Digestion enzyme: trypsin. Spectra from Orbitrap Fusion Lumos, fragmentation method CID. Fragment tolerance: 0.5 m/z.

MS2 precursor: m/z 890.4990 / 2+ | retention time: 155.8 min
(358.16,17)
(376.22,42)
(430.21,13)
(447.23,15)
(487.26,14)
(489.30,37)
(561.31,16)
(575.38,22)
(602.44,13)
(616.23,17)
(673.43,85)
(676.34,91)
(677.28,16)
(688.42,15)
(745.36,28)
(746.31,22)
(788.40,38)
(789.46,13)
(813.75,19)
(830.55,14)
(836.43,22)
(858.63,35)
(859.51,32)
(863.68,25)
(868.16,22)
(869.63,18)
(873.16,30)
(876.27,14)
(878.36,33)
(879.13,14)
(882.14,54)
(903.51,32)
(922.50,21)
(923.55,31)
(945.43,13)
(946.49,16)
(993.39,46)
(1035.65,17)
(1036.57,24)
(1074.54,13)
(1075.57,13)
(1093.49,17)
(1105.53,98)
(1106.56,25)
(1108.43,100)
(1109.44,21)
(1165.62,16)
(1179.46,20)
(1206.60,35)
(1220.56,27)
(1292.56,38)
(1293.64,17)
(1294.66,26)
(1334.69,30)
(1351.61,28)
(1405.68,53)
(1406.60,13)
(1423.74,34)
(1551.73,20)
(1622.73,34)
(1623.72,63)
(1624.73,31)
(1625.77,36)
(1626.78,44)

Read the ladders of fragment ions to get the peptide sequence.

Since the precursor at m/z 890.4990 has charge 2+, its neutral mass is 1778.983 Da.

y ions in order from the C-terminus, measured from water plus a proton (19.018):
y1 376.22: +357.20 = K(+229.16)
y2 447.23: +71.01 = A
y3 575.38: +128.15 = Q
y4 688.42: +113.04 = L/I
y6 922.50: +234.08 = a gap consistent with A + Y, or F + S, or H + P, or M(+15.99) + S
y7 1035.65: +113.15 = L/I
Going from the last y ion to the whole peptide (MH+): 744.34 = a gap (residues unknown)

b series read N-terminus first; origin at a proton (1.007):
b1 358.16: +357.15 = Q with the terminal +229.16
b2 487.26: +129.10 = E
b3 616.23: +128.97 = E
b4 745.36: +129.13 = E
b5 858.63: +113.27 = L/I
b6 945.43: +86.80 = S

b 945.43 plus y 688.42 differs from the neutral mass plus two protons by 147.15 = F

The peptide assignment is [TMT6plex]-QEEELSFLQAK[TMT6plex], for which the calculated mass is 1778.982 Da. The masses do not tell L from I, so that choice is not read from the ladders.

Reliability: 99%
Ions assigned: 358.16 b1; 376.22 y1; 430.21 y2-NH3; 447.23 y2; 487.26 b2; 575.38 y3; 616.23 b3; 688.42 y4; 745.36 b4; 858.63 b5; 922.50 y6; 945.43 b6; 1035.65 y7; 1074.54 b7-H2O